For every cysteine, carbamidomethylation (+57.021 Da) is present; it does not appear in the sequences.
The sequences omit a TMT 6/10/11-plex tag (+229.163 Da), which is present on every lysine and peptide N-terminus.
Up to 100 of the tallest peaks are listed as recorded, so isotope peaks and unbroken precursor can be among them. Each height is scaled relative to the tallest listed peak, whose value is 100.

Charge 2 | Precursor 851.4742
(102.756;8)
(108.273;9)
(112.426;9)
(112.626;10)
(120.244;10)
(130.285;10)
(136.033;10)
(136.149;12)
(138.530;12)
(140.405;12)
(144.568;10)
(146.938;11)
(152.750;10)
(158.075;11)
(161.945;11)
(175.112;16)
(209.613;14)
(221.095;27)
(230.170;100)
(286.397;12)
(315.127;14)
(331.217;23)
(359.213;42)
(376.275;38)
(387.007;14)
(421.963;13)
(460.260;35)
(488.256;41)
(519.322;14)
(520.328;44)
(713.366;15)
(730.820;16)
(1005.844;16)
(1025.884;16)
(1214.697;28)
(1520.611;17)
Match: EEPQVEQLGSK, probability 98%
Mods: only the fixed ones
Monoisotopic mass: 1700.9351 Da
Precursor error: -0.7 ppm
Share of listed intensity explained: 51%
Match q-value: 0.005
From protein: Uncharacterized protein C6orf47 (C6orf47, O95873)
Residues: 76-86
Order not shown by the fragments: P3-Q4, V5-L8, G9-S10
Marked peaks: 230.17 -> cleaved tag, 331.22 -> a1, 359.21 -> b1, 376.28 -> y1, 460.26 -> a2, 488.26 -> b2, 520.33 -> y3, 713.37 -> b4, 1214.70 -> y9

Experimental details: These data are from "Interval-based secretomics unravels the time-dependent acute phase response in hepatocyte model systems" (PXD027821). Taxonomy: Homo sapiens. Conditions of this sample: material: secretome (cell culture supernatant). The proteins had been digested by trypsin. Spectra were acquired on Q Exactive.